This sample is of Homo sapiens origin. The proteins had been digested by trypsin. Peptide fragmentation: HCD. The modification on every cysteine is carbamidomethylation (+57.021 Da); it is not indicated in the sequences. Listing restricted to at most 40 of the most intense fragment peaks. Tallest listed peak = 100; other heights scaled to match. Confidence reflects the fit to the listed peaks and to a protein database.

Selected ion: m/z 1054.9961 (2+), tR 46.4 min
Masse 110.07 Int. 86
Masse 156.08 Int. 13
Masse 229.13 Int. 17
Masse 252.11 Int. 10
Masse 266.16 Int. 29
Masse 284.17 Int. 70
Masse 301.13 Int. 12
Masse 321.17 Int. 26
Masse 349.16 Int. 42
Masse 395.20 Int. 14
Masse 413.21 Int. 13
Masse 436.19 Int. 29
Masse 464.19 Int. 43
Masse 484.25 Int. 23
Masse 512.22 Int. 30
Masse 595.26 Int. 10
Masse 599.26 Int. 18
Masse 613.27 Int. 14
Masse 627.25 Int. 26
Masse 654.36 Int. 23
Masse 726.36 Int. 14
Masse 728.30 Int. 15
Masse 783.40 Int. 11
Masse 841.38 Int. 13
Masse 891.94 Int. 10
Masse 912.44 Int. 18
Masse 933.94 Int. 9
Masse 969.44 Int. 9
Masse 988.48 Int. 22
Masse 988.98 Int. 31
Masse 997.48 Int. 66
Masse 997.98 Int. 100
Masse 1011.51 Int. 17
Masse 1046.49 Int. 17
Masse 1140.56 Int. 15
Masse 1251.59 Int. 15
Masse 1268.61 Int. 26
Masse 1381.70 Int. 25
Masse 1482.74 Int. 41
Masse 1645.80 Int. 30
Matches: {"DPGGHYTLQEVEEGLAQ(+0.98)HK": "99%"}
PTMs: deamidation on Q17; Calculated monoisotopic mass: 2107.9811 Da; Intensity explained: 92%; Cleavages seen: 14 of 18; Protein: Alanine--glyoxylate aminotransferase (AGXT, P21549); Observed mass: 2107.978 Da; Order not fixed by the main ion series: P2-G4, G14-L15, H18-K19
Interpreted peaks: 284.17 = y2 +HK; 413.21 = y3 +Q(+0.98); 484.25 = y4 +A; 654.36 = y6 +GL; 783.40 = y7 +E; 912.44 = y8 +E; 1011.51 = y9 +V; 1140.56 = y10 +E; 1268.61 = y11 +Q; 1381.70 = y12 +L; 1482.74 = y13 +T; 1645.80 = y14 +Y; 891.94 = y15^2+ +H; 997.48 = y18^2+ +PGG; 464.19 = b5; 627.25 = b6 +Y; 728.30 = b7 +T; 841.38 = b8 +L; 969.44 = b9 +Q; 266.16 = y2-H2O; 395.20 = y3-H2O; 1251.59 = y11-NH3; 988.48 = y18-H2O^2+; 988.98 = y18-NH3^2+; 436.19 = a5; 599.26 = a6; 1046.49 = p-NH3^2+; 252.11 = internal GGH; 301.13 = internal HY; 349.16 = internal PGGH; 512.22 = internal PGGHY; 613.27 = internal PGGHYT; 110.07 = immonium H; 997.98 = y18^2+ 13C